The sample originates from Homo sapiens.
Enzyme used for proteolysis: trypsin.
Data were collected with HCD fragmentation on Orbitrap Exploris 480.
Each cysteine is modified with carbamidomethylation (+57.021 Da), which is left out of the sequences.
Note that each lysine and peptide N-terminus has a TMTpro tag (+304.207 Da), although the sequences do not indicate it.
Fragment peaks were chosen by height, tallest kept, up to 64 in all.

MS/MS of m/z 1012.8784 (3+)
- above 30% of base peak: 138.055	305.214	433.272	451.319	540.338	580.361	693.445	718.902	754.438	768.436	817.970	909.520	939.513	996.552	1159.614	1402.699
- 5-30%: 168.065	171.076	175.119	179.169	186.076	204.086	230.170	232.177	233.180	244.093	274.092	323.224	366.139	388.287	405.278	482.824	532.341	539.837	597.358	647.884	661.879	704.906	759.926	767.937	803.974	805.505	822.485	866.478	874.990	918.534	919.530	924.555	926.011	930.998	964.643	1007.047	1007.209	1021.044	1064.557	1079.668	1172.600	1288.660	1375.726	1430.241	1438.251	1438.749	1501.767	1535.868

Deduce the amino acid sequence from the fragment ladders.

Precursor m/z 1012.8784 at 3+ works out to 3035.613 Da neutral mass.

y series from the C-terminal end, starting value H2O + H+ (19.018):
y1 451.319: +432.301 = K(+304.21)
y2 580.361: +129.042 = E
y3 693.445: +113.084 = L/I
y4 822.485: +129.040 = E
y5 909.520: +87.035 = S
y6 996.552: +87.032 = S
y7 1159.614: +163.062 = Y
y8 1288.660: +129.046 = E
y9 1402.699: +114.039 = N
y10 1501.767: +99.068 = V
How far from the last y ion to MH+? 1534.85 = a gap, left open

The b ladder begins at 1.007 (a proton) and is read from the N-terminus:
b1 433.272: +432.265 = Q with the terminal +304.21
b2 532.341: +99.069 = V
b3 964.643: +432.302 = K(+304.21)
b4 1079.668: +115.025 = D
b? 1535.868: +456.200 = a gap, left open

What the steps support is QVKD{456.200}VNEYSSELEK; they leave the rest open. Read L as L or I.

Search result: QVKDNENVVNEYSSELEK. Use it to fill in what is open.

456.200 Da is NENV, whose residues add up to 456.197.
Its calculated mass is 3035.623 Da, and the precursor gives 3035.613.

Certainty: confident, 99%
Annotated peaks: 451.319 = y1, 580.361 = y2, 693.445 = y3, 822.485 = y4, 909.520 = y5, 996.552 = y6, 1159.614 = y7, 1288.660 = y8, 1402.699 = y9, 1501.767 = y10, 433.272 = b1, 532.341 = b2, 964.643 = b3, 482.824 = b3 2+, 1079.668 = b4, 540.338 = b4 2+, 597.358 = b5 2+, 661.879 = b6 2+, 718.902 = b7 2+, 1535.868 = b8, 768.436 = b8 2+, 817.970 = b9 2+, 874.990 = b10 2+, 939.513 = b11 2+, 1021.044 = b12 2+, 1064.557 = b13 2+, 1172.600 = b15 2+, 759.926 = b8-NH3 2+, 866.478 = b10-NH3 2+, 930.998 = b11-NH3 2+, 405.278 = a1, 1007.209 = prec-NH3 3+, 244.093 = int. NE, 305.214 = intact tag